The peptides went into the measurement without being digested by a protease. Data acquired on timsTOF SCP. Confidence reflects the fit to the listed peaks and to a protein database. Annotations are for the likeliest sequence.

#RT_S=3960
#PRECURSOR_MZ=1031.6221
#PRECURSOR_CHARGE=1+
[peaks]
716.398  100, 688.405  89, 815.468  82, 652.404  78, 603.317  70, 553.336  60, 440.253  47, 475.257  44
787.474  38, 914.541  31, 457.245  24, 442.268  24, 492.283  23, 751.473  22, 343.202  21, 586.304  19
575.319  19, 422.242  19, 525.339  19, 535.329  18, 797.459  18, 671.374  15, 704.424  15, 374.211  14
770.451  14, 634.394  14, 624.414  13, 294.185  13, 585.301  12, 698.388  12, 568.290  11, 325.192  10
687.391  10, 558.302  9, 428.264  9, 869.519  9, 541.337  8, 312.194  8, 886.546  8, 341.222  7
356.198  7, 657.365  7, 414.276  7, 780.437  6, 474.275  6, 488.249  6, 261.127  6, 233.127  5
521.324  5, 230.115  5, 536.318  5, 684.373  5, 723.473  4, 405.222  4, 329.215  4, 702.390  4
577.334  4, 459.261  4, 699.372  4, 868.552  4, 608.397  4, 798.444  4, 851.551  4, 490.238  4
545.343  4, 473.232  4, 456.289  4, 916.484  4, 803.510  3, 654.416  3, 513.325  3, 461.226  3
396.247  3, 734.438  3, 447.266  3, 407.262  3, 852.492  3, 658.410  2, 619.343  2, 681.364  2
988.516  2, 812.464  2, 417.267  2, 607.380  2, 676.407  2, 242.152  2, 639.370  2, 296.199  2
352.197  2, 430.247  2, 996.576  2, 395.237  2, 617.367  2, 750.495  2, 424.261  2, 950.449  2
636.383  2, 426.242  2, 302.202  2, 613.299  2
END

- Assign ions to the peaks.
  233.127 a(2)
261.127 b(2)
294.185 int(PLT-H2O)
312.194 int(PLT)
325.192 int(LTQ-H2O)
341.222 int(QLV)
343.202 int(LTQ)
374.211 b(3)
440.253 int(PLTQ)
442.268 int(TQLV)
447.266 a(4)
456.289 int(LTQL)
457.245 b(4)-H2O
475.257 b(4)
553.336 int(PLTQL)
575.319 a(5)
585.301 b(5)-H2O
603.317 b(5)
652.404 int(PLTQLV)
658.410 y(6)
688.405 a(6)
698.388 b(6)-H2O
699.372 b(6)-NH3
716.398 b(6)
787.474 a(7)
797.459 b(7)-H2O
798.444 b(7)-NH3
815.468 b(7)
868.552 y(8)
886.546 a(8)
914.541 b(8)

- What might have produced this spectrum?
  YPLTQLVVV [very high]

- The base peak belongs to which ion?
  The signal at m/z 716.398 is annotated b(6): the first 6 residues (YPLTQL), charge 1+.